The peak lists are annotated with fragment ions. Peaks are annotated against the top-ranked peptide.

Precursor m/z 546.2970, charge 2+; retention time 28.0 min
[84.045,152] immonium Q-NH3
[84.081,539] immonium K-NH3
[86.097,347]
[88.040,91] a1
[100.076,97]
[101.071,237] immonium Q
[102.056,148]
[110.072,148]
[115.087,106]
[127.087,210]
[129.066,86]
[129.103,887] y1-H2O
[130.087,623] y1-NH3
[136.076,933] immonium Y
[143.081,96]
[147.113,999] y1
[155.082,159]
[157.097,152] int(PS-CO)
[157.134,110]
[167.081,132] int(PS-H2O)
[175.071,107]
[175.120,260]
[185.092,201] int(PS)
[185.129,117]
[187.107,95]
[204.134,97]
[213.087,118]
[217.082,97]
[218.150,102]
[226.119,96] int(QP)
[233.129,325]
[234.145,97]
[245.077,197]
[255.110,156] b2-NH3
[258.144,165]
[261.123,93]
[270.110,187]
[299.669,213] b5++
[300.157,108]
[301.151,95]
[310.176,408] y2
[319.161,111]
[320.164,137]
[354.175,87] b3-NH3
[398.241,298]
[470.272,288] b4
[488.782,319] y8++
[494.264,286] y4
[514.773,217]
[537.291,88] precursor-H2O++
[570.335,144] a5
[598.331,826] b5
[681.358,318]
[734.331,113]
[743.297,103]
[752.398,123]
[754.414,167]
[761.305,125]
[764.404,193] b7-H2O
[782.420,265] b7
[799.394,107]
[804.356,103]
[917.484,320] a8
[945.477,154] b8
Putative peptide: DRVVQPSYK
Probability: 0.98
Alternative assignments: none
Calculated monoisotopic mass: 1090.5771 Da
Share of listed intensity explained: 61%
Protein: NADH dehydrogenase [ubiquinone] flavoprotein 3, mitochondrial (nduv-3, Q95XG6)
Position in protein: 65-73
Neutral mass: 1090.579 Da
Apparently also in the isolation window: GPDAAPGEPGPK, 2+, precursor 546.77. Ions: 155.082 b2, 270.110 b3, 398.241 y4, 681.358 y7, 752.398 y8

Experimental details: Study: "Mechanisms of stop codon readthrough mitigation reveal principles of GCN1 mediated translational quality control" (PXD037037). Species in the dataset: Caenorhabditis elegans and Homo sapiens. Proteins were cut into peptides with trypsin. These are HCD spectra acquired on Q Exactive HF.